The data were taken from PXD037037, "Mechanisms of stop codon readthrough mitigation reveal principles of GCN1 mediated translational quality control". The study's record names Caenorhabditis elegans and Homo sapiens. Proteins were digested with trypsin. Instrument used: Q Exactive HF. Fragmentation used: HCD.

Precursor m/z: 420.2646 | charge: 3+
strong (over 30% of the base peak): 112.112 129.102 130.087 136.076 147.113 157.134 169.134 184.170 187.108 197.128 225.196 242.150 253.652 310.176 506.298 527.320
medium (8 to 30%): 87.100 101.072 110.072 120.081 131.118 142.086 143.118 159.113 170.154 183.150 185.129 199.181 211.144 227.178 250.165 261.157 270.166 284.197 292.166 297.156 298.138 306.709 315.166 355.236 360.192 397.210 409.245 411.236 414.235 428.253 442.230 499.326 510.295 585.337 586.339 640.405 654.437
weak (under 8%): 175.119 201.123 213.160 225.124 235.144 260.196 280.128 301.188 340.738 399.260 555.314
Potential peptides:
* IQK[Carboxymethyl]VLLPVYK [0.75]
Identified fragments: imm Q = 101.072; y1-18 = 129.102; y1-17 = 130.087; imm Y = 136.076; y1 = 147.113; b2-17 = 225.124; b2 = 242.150; y4^2 = 253.652; y2-18 = 292.166; y2 = 310.176; internal PVY = 360.192; internal K[Carboxymethyl]VL = 399.260; y3 = 409.245; internal QK[Carboxymethyl]V = 414.235; b3 = 428.253; a4 = 499.326; y4 = 506.298; b4-17 = 510.295; b4 = 527.320; b5 = 640.405